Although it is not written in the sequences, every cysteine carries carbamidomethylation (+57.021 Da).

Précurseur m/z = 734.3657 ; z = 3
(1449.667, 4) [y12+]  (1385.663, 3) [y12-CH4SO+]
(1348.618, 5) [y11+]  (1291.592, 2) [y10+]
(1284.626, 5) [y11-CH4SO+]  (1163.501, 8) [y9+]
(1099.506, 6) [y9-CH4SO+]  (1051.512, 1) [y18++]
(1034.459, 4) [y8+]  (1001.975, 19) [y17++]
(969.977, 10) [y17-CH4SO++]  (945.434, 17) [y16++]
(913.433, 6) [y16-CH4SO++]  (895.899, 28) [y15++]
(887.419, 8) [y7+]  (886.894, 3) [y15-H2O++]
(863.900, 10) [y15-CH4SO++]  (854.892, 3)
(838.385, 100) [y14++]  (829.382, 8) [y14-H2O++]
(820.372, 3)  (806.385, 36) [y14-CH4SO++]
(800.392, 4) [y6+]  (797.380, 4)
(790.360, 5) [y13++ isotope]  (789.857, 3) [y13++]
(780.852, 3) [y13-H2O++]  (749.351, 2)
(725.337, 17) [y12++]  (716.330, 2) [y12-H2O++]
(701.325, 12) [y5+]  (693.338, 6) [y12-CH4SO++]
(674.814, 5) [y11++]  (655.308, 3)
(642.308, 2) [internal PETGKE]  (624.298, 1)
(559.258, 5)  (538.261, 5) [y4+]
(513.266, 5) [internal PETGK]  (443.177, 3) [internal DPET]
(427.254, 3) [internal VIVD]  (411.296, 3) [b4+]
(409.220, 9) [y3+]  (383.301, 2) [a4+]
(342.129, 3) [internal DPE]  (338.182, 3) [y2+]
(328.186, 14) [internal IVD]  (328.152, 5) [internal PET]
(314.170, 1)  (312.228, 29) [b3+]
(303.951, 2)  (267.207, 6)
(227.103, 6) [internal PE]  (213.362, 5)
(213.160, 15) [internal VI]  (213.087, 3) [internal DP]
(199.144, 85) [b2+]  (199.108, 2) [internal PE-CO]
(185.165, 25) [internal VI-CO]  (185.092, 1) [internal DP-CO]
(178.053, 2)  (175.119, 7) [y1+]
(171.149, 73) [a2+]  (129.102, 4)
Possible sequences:
* VVIVDPETGKEM[+15.9949]SVYEAYR | almost certain, 99%
Error: +1.4 ppm | Share of listed intensity explained: 94% | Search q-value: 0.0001 | From protein: Plectin (Plec, Q9QXS1) | Taxon: Mus musculus | Precursor neutral mass: 2200.075 Da

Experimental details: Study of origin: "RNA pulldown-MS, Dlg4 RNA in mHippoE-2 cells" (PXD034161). Origin (species): Mus musculus. The study seeks RNA-binding proteins that prefer m6A-modified RNA, using a biotinylated RNA bait from a known m6A site in the Dlg4 (PSD-95) mRNA 3'-UTR. Lysates of a mouse hippocampal cell line were pulled down with m6A-RNA, unmodified A-RNA or no RNA, and the eluates were compared by proteomics. Experimental condition: strain: mHippoE-2; material: hippocampal cell line lysate; extract: RNA pulldown, streptavidin-agarose, biotin elution. The proteins had been digested by trypsin. Measured on Q Exactive HF.